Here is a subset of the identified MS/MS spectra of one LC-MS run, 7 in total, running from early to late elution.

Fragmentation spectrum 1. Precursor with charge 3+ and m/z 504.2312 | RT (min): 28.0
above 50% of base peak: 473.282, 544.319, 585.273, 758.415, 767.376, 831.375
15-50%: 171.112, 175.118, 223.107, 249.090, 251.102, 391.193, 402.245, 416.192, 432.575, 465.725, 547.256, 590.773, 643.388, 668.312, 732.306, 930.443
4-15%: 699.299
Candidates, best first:
  LGC(cam)SYVVM(ox)GHSER (confidence 99%)
Precursor error: +0.9 ppm
Interpreted peaks: 171.112 -> b2 | 175.118 -> y1 | 223.107 -> int. SY-CO | 251.102 -> int. SY | 391.193 -> y3 | 416.192 -> y7++ | 465.725 -> y8++ | 547.256 -> y9++ | 585.273 -> y5 | 590.773 -> y10++ | 668.312 -> y6-CH4SO | 699.299 -> y12++ | 732.306 -> y6 | 767.376 -> y7-CH4SO | 831.375 -> y7 | 930.443 -> y8

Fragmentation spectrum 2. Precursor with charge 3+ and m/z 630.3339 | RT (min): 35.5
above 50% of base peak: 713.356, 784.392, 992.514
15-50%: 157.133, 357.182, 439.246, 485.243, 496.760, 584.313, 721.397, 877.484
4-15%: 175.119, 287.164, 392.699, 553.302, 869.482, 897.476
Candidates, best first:
  RAAGEVEAIDGVTGRYPK (confidence 90%)
Precursor error: -0.2 ppm
Interpreted peaks: 357.182 -> b7++ | 392.699 -> b8++ | 439.246 -> y8++ | 485.243 -> b5 | 496.760 -> y9++ | 553.302 -> y10++ | 584.313 -> b6 | 713.356 -> b7 | 721.397 -> y6 | 784.392 -> b8 | 869.482 -> a9 | 877.484 -> y8 | 897.476 -> b9 | 992.514 -> y9

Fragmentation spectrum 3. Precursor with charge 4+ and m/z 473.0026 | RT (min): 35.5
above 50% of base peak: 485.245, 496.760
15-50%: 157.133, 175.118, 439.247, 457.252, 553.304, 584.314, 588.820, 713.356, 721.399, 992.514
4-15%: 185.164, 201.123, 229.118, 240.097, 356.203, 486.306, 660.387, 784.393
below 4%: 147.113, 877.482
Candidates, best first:
  RAAGEVEAIDGVTGRYPK (confidence 99%)
Precursor error: +0.5 ppm
Interpreted peaks: 147.113 -> y1 | 201.123 -> int. VT | 229.118 -> int. EV | 356.203 -> b4 | 439.247 -> y8++ | 457.252 -> a5 | 485.245 -> b5 | 496.760 -> y9++ | 553.304 -> y10++ | 584.314 -> b6 | 588.820 -> y11++ | 713.356 -> b7 | 721.399 -> y6 | 784.393 -> b8 | 877.482 -> y8 | 992.514 -> y9

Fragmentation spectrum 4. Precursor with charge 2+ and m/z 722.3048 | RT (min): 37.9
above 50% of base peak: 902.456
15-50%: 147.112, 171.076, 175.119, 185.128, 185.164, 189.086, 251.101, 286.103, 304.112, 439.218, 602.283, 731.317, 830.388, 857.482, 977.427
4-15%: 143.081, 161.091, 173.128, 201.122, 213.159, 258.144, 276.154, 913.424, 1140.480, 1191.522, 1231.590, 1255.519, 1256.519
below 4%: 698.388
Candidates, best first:
  STDYM(ox)VEYYEK (confidence 99%)
Precursor error: +2.7 ppm
Interpreted peaks: 147.112 -> y1 | 161.091 -> a2 | 171.076 -> b2-H2O | 189.086 -> b2 | 258.144 -> y2-H2O | 276.154 -> y2 | 286.103 -> b3-H2O | 304.112 -> b3 | 439.218 -> y3 | 602.283 -> y4 | 731.317 -> y5 | 830.388 -> y6 | 913.424 -> y7-CH4SO | 977.427 -> y7 | 1140.480 -> y8 | 1191.522 -> y9-CH4SO | 1255.519 -> y9 | 1256.519 -> y9 M+1

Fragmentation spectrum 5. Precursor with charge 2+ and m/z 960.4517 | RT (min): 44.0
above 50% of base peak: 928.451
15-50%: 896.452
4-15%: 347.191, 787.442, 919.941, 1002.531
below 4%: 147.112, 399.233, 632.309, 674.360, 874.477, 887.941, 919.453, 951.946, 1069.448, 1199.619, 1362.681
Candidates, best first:
  RIEQFLSQNM(ox)YM(ox)AEK (confidence 99%)
Precursor error: -1.5 ppm
Interpreted peaks: 147.112 -> y1 | 347.191 -> y3 | 399.233 -> b3 | 632.309 -> b10++ | 674.360 -> b5 | 787.442 -> b6 | 874.477 -> b7 | 928.451 -> p-CH4SO++ | 1002.531 -> b8 | 1199.619 -> b10-CH4SO | 1362.681 -> b11-CH4SO

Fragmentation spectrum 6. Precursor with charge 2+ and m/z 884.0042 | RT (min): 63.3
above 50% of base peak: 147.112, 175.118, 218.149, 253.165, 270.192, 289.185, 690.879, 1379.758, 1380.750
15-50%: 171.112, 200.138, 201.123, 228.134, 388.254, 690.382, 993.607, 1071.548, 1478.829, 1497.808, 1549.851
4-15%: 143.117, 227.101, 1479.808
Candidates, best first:
  LRPEILGTIQEEVAAK (confidence 90%)
Precursor error: +0.0 ppm
Interpreted peaks: 143.117 -> int. LG-CO | 147.112 -> y1 | 171.112 -> int. LG | 200.138 -> y2-H2O | 201.123 -> y2-NH3 | 218.149 -> y2 | 227.101 -> int. PE | 253.165 -> b2-NH3 | 270.192 -> b2 | 289.185 -> y3 | 388.254 -> y4 | 690.382 -> b12++ | 993.607 -> b9 | 1379.758 -> b12 | 1380.750 -> b12 M+1 | 1478.829 -> b13 | 1479.808 -> y14-H2O | 1497.808 -> y14 | 1549.851 -> b14

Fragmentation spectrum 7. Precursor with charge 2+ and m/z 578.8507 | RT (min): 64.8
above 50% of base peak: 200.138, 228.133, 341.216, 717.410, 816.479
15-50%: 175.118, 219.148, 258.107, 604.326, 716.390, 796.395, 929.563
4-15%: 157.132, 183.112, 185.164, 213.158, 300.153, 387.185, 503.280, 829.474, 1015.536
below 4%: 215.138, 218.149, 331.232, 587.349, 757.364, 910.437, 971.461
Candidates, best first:
  NLLVLTGDIAK (confidence 99%)
Precursor error: +0.5 ppm
Interpreted peaks: 185.164 -> int. LV-CO | 200.138 -> a2 | 213.158 -> int. LV | 215.138 -> int. LT | 218.149 -> y2 | 228.133 -> b2 | 300.153 -> int. DIA | 331.232 -> y3 | 341.216 -> b3 | 387.185 -> int. LTGD | 503.280 -> y5 | 604.326 -> y6 | 717.410 -> y7 | 816.479 -> y8 | 929.563 -> y9

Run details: Proteins were cut into peptides with trypsin. Acquired on Q Exactive HF.